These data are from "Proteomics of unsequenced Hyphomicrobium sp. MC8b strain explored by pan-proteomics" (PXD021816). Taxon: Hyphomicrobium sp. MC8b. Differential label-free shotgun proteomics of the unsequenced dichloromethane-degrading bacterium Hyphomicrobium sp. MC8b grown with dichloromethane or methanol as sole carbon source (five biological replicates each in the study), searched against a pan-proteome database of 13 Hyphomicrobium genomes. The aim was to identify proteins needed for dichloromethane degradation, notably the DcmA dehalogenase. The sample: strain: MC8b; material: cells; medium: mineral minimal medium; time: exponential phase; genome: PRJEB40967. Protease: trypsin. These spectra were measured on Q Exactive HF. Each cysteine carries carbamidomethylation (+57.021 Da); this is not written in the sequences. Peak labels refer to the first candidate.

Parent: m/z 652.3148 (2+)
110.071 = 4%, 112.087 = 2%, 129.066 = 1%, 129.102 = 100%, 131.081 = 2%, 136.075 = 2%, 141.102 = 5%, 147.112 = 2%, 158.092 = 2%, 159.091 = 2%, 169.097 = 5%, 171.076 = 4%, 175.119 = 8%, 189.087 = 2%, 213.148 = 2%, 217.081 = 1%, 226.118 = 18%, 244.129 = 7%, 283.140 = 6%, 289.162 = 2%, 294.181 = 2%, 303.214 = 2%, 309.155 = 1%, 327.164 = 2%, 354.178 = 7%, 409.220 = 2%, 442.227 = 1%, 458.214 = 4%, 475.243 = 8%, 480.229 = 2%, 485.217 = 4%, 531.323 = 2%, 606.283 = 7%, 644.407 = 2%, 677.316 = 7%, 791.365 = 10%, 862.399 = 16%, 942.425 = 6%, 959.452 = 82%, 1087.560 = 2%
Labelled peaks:
175.119 y1
289.162 y3
475.243 y4
606.283 y5
677.316 y6
791.365 y7
862.399 y8
959.452 y9
480.229 y9++
1087.560 y10
217.081 b2
442.227 b4
158.092 y1-NH3
458.214 y4-NH3
942.425 y9-NH3
327.164 b3-H2O
189.087 a2
141.102 int(PA-CO)
169.097 int(PA)
244.129 int(DK)
283.140 int(PAN)
354.178 int(PANA)
485.217 int(PANAM)
112.087 R-NH3 immonium
159.091 W immonium
Candidate: TDKPANAMWGGR
How sure: 99%
Mass error: +0.9 ppm | Share of listed intensity explained: 58% | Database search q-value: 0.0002 | Precursor neutral mass: 1302.615 Da